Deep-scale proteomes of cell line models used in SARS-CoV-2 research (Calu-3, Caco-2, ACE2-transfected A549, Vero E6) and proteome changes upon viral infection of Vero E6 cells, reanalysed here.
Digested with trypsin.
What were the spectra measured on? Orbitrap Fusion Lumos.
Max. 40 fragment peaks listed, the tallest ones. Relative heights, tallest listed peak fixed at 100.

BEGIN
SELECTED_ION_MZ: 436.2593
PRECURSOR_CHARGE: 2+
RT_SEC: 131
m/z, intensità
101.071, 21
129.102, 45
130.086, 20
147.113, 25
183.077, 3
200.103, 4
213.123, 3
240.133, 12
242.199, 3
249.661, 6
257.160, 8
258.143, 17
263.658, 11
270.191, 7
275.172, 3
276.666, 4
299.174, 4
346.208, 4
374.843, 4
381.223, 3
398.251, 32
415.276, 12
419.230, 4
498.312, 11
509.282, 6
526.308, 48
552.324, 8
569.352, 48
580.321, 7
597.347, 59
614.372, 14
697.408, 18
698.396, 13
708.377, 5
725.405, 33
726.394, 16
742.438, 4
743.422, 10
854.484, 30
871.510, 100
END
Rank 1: RLQQAQK
Confidence: very high, 99%
Molecular formula: C36H66N14O11
Monoisotopic mass: 870.5035 Da
Mass error: +0.6 ppm
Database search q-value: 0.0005
Precursor neutral mass: 870.504 Da
Marked peaks:
  871.510 prec+
  597.347 b5+
  569.352 a5+
  526.308 b4+
  129.102 y1-H2O+
  725.405 b6+
  398.251 b3+
  147.113 y1+
  101.071 imm. Q
  130.086 y1-NH3+
  697.408 a6+
  258.143 y2-NH3+
  498.312 a4+
  263.658 b4++
  257.160 y2-H2O+
  580.321 b5-NH3+
  270.191 b2+
  509.282 b4-NH3+
  708.377 b6-NH3+
  299.174 b5++
  200.103 int(QA)
  346.208 y3+
  381.223 b3-NH3+
  242.199 a2+
  275.172 y2+